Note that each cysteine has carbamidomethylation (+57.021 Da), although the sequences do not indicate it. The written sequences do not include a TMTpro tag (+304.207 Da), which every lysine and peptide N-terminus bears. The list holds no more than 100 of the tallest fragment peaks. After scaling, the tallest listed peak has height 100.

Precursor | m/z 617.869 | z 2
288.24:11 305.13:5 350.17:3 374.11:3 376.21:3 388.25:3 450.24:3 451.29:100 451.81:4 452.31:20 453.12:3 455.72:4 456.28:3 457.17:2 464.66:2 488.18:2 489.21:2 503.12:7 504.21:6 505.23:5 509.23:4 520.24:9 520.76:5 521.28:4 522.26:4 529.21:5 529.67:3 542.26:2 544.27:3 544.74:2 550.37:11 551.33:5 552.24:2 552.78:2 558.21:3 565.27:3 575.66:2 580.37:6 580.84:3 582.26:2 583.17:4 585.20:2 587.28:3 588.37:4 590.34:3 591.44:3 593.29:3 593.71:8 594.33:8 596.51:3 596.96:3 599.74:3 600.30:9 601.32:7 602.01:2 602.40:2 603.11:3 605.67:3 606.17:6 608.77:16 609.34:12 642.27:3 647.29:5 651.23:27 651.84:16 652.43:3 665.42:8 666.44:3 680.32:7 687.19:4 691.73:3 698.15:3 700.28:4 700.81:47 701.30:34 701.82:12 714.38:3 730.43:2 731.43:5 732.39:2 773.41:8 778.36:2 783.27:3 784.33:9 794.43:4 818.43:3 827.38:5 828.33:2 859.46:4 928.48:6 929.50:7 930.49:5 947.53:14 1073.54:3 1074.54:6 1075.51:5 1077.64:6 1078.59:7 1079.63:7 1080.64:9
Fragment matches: 288.24 y2, 730.43 y6, 859.46 y7, 376.21 b1, 731.43 b4, 818.43 b5, 947.53 b6, 929.50 b6-18, 590.34 a3, 600.30 b3-18 or y5-17, 608.77 parent-18(2+), 732.39 b4 13C, 930.49 b6-18 13C
Candidate: AEIISEIR (90%)
Mods: only the fixed ones
Elemental formula: C48[13C]7H96N12[15N]2O17
Intensity explained: 12%
From protein: 2'-5'-oligoadenylate synthase 3 (OAS3, Q9Y6K5)
Taxon: Homo sapiens
Measured neutral mass: 1233.723 Da
Residues whose order the peaks leave open: I7-R8

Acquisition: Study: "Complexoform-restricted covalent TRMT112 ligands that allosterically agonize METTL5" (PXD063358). Material from Homo sapiens was analysed. Proteins were subjected to digestion with trypsin. Fragmentation | CID. Expect fragment mass errors of up to 0.5 m/z.